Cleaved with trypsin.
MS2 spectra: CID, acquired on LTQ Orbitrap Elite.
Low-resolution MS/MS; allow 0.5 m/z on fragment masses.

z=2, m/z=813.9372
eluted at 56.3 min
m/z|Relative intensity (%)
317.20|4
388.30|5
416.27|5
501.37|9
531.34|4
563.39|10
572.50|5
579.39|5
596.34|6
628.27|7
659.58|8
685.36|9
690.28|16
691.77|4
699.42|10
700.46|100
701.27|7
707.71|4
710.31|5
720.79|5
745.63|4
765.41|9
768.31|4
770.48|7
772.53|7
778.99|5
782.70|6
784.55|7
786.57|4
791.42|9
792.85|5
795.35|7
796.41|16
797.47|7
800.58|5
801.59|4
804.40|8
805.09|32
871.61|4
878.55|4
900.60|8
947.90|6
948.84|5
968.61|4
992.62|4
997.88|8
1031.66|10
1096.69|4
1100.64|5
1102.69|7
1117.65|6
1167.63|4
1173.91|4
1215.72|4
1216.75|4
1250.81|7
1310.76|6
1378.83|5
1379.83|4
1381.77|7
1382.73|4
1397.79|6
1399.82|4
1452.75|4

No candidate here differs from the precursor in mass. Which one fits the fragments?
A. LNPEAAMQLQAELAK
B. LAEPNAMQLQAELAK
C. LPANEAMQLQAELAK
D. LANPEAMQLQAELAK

Option A. The b and y ion matches total 13 for A, 11 for B, 10 for C and 10 for D.

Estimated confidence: very strong, 99%
Identified fragments: y5 = 531.34, b6-NH3 = 579.39, b6 = 596.34, y6 = 659.58, a7 = 699.42, y13++ = 700.46, b7-NH3 = 710.31, y7 = 772.53, precursor-H2O++ = 805.09, y8 = 900.60, b9 = 968.61, y9 = 1031.66, b10 = 1096.69, y10 = 1102.69, b11 = 1167.63, y13 = 1399.82